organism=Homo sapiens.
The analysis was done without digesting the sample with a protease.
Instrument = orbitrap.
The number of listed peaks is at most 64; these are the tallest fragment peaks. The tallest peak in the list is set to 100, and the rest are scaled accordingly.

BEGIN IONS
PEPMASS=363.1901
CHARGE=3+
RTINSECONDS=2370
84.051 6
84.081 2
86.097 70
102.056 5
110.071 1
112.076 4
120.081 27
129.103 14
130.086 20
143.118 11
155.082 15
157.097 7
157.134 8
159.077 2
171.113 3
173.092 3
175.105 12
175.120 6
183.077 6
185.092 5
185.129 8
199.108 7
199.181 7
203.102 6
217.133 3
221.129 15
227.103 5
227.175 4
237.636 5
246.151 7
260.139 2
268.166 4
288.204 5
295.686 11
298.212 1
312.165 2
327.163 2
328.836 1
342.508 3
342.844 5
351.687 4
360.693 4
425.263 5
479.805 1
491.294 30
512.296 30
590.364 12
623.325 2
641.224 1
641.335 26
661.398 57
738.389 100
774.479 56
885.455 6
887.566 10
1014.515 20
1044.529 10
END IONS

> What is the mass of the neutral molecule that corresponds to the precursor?
1086.548 Da [(m/z − 1.00728) × 3].

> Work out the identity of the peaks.
imm. L/I 86.097
imm. E 102.056
imm. H 110.071
imm. F 120.081
a2+ 175.105
y1+ 175.120
b2-H2O+ 185.092
int PE-CO 199.108
b2+ 203.102
int PE 227.103
y2+ 288.204
y5-H2O++ 312.165
y6-H2O++ 360.693
y3+ 425.263
y4+ 512.296
y5-H2O+ 623.325
y5+ 641.335
y6+ 738.389
y7+ 885.455

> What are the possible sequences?
  TTFPESHLR | high

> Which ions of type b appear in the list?
b2.